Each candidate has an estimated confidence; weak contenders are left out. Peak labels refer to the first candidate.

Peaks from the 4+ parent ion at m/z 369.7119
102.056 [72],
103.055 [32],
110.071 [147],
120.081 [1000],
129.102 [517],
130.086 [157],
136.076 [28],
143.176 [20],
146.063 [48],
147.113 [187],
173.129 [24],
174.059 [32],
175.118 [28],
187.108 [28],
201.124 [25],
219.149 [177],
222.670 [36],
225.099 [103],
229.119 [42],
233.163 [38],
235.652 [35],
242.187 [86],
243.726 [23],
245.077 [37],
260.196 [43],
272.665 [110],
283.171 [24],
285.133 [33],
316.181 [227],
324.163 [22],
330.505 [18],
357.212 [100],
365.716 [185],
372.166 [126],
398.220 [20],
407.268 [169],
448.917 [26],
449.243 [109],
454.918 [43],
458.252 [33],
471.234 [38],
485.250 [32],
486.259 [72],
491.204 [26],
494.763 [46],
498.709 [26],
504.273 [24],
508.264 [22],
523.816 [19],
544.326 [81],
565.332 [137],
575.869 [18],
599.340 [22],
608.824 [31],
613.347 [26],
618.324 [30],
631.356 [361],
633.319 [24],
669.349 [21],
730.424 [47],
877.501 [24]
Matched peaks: [(102.056, "immonium E"), (110.071, "immonium H"), (120.081, "immonium F"), (129.102, "y(1)-H2O"), (130.086, "y(1)-NH3"), (147.113, "y(1)"), (187.108, "internal-VS"), (201.124, "internal-LD-CO"), (225.099, "internal-SH"), (229.119, "internal-LD"), (235.652, "b(4)(2+)"), (242.187, "b(2)"), (245.077, "internal-DE"), (260.196, "y(2)"), (272.665, "y(4)(2+)"), (285.133, "internal-HF"), (316.181, "y(5)(2+)"), (357.212, "internal-KLD"), (365.716, "y(6)(2+)"), (372.166, "internal-SHF"), (398.220, "internal-HFL"), (407.268, "y(3)"), (454.918, "y(11)(3+)"), (471.234, "internal-FVSH"), (485.250, "internal-SHFL"), (486.259, "internal-KLDE"), (494.763, "y(8)-H2O(2+)"), (544.326, "y(4)"), (599.340, "b(5)"), (608.824, "b(10)(2+)"), (613.347, "y(5)-H2O"), (631.356, "y(5)"), (730.424, "y(6)")]
Candidates:
1) LKLDEFVSHFLK [0.99]
Molecular formula: C71H110N16O18 | Error: +0.1 ppm | Backbone bonds with an ion: 10 of 11 | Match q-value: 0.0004 | Source protein: S-(hydroxymethyl)glutathione dehydrogenase (PSYICH_LOCUS11903, A0A9P0CZV4) | Protein positions: 342-353 | Observed mass: 1474.818 Da

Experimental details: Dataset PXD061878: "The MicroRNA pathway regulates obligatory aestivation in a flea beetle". The sample was taken from Psylliodes chrysocephalus. Digested with trypsin. Acquisition: HCD on Q Exactive.